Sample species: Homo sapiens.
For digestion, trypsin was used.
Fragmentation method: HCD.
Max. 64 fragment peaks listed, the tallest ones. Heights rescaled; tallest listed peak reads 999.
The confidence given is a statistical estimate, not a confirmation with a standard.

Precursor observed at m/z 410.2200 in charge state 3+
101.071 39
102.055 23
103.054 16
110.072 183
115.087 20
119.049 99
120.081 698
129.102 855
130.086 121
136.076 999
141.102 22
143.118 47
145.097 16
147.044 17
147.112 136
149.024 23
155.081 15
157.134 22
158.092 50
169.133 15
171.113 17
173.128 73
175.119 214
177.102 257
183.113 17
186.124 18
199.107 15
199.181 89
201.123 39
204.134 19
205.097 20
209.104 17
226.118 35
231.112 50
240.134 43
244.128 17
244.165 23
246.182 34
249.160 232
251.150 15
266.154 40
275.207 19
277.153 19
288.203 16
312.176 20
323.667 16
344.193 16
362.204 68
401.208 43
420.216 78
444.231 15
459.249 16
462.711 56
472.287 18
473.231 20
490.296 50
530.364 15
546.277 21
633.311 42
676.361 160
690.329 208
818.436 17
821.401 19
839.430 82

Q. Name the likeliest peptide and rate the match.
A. YLLYGEKGTGK - good, 90%

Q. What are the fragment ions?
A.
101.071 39 unassigned
102.055 23 imm. E
103.054 16 unassigned
110.072 183 unassigned
115.087 20 unassigned
119.049 99 unassigned
120.081 698 unassigned
129.102 855 y1-H2O
130.086 121 y1-NH3
136.076 999 imm. Y
141.102 22 unassigned
143.118 47 unassigned
145.097 16 unassigned
147.044 17 unassigned
147.112 136 y1
149.024 23 unassigned
155.081 15 unassigned
157.134 22 unassigned
158.092 50 unassigned
169.133 15 unassigned
171.113 17 unassigned
173.128 73 unassigned
175.119 214 unassigned
177.102 257 unassigned
183.113 17 unassigned
186.124 18 y2-H2O
199.107 15 unassigned
199.181 89 unassigned
201.123 39 unassigned
204.134 19 y2
205.097 20 unassigned
209.104 17 unassigned
226.118 35 unassigned
231.112 50 unassigned
240.134 43 unassigned
244.128 17 unassigned
244.165 23 unassigned
246.182 34 unassigned
249.160 232 a2
251.150 15 unassigned
266.154 40 unassigned
275.207 19 unassigned
277.153 19 b2
288.203 16 unassigned
312.176 20 unassigned
323.667 16 unassigned
344.193 16 y4-H2O
362.204 68 y4
401.208 43 unassigned
420.216 78 y8 2+
444.231 15 unassigned
459.249 16 unassigned
462.711 56 unassigned
472.287 18 y5-H2O
473.231 20 unassigned
490.296 50 y5
530.364 15 unassigned
546.277 21 unassigned
633.311 42 unassigned
676.361 160 y7
690.329 208 unassigned
818.436 17 unassigned
821.401 19 unassigned
839.430 82 y8

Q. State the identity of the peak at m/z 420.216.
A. The identity of the m/z 420.216 peak is y8 2+: the last 8 residues (YGEKGTGK), charge 2+.

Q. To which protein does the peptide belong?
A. Small ribosomal subunit protein mS29 (DAP3, P51398), residues 124 to 134.